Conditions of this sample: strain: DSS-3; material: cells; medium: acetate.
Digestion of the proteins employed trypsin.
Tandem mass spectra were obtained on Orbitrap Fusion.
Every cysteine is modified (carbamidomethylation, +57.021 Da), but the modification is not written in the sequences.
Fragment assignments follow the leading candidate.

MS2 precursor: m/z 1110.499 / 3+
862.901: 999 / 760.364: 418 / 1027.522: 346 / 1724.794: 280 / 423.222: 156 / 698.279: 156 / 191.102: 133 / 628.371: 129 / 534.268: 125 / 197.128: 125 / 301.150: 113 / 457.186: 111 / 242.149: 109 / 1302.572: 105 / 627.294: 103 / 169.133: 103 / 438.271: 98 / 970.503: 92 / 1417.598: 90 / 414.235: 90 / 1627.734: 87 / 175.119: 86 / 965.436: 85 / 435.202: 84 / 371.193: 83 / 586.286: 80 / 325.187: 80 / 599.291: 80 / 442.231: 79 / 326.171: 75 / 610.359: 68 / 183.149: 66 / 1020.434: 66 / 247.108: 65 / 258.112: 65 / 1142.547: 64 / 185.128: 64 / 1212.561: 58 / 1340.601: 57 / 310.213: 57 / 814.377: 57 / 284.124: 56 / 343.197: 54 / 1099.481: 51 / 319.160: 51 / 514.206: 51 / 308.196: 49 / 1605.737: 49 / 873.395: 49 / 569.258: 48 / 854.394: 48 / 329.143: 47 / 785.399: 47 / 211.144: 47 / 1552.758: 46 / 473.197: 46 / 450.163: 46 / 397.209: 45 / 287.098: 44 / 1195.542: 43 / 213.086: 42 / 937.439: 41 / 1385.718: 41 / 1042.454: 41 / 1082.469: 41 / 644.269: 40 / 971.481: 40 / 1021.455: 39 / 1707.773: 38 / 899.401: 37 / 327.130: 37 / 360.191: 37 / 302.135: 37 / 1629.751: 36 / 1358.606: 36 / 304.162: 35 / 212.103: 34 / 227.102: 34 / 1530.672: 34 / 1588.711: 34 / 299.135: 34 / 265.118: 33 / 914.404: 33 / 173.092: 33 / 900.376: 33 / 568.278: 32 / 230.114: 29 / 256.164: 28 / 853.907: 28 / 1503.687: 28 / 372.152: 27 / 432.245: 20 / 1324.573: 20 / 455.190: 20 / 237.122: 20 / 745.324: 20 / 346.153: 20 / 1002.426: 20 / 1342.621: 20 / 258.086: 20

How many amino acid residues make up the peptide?
Length: 30 residues.

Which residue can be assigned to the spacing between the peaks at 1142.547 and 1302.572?
The observed gap, 160.025, agrees with the residue mass of cysteine (C) with carbamidomethylation, 160.031.

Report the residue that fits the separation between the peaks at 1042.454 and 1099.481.
Difference 57.027, in line with glycine (G) (residue mass 57.021).

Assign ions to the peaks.
m/z 175.119: y1
m/z 183.149: int(PL-CO)
m/z 197.128: b2-H2O
m/z 211.144: int(PL)
m/z 227.102: int(EP)
m/z 237.122: int(YT-CO)
m/z 247.108: int(YT-H2O)
m/z 265.118: int(YT)
m/z 304.162: y2
m/z 308.196: int(PPL)
m/z 326.171: int(PLD)
m/z 372.152: int(NGAE)
m/z 423.222: int(PPLD)
m/z 435.202: y3
m/z 457.186: int(PCAQ)
m/z 514.206: int(PCAQG)
m/z 534.268: y4
m/z 568.278: b6-H2O
m/z 569.258: b6-NH3
m/z 586.286: b6
m/z 627.294: int(PCAQGI)
m/z 698.279: int(PPLDCD)
m/z 760.364: y6
m/z 814.377: y14 2+
m/z 853.907: y15-H2O 2+
m/z 854.394: y15-NH3 2+
m/z 862.901: y15 2+
m/z 914.404: b9
m/z 970.503: y8
m/z 1027.522: y9
m/z 1042.454: b10
m/z 1082.469: b11-NH3
m/z 1099.481: b11
m/z 1142.547: y10
m/z 1195.542: b12-NH3
m/z 1212.561: b12
m/z 1302.572: y11
m/z 1358.606: b13-NH3
m/z 1417.598: y12
m/z 1530.672: y13
m/z 1588.711: b15-NH3
m/z 1605.737: b15
m/z 1627.734: y14
m/z 1707.773: y15-NH3
m/z 1724.794: y15

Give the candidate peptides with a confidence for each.
* ITNGAEPCAQGIYTEPPLDCDGPLPEVMER: 0.90

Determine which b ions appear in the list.
b6, b9, b10, b11, b12 and b15.

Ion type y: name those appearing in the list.
y1, y2, y3, y4, y6, y8, y9, y10, y11, y12, y13, y14 and y15.

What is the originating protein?
Agmatinase (speB-1, Q5LVU6, Ruegeria pomeroyi), residues 54 to 83.